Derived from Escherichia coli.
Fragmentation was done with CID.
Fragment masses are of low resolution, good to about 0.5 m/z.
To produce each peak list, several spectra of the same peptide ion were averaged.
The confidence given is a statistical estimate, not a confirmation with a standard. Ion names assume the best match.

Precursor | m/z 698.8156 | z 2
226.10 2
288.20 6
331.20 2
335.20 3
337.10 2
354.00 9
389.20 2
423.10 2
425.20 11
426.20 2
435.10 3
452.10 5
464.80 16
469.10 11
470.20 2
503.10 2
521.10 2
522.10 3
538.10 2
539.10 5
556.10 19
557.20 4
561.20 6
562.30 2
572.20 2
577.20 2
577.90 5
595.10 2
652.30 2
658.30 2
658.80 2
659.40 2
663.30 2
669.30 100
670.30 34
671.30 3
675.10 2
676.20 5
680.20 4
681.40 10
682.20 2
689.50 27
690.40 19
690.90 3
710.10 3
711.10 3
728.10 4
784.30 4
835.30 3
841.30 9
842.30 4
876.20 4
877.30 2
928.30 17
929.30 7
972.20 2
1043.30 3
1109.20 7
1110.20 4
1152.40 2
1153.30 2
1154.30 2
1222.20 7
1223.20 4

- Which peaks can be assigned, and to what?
  y2: 288.20
y3: 425.20
y4: 572.20
y5: 669.30
y6: 784.30
y7: 841.30
y8: 928.30
y8^2: 464.80
y9: 1043.30
y9^2: 522.10
b2: 226.10
b3: 354.00
b4: 469.10
b5: 556.10
b7: 728.10
b9: 972.20
b10: 1109.20
b4-NH3: 452.10
b5-H2O: 538.10
b5-NH3: 539.10
b6-H2O: 595.10
b7-H2O: 710.10
parent-H2O^2: 689.50
y3 isotope: 426.20
b4 isotope: 470.20
b5 isotope: 557.20
y5 isotope: 670.30
y7 isotope: 842.30
y8 isotope: 929.30
b10 isotope: 1110.20

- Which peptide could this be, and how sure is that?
  Q[Gln->pyro-Glu]NQDSGDPFHIR
Probability: 0.99

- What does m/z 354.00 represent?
  m/z 354.00: b3, the first 3 residues (QNQ), charge 1+.

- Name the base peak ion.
  Ion y5 is the peak at m/z 669.30: the last 5 residues (PFHIR), charge 1+.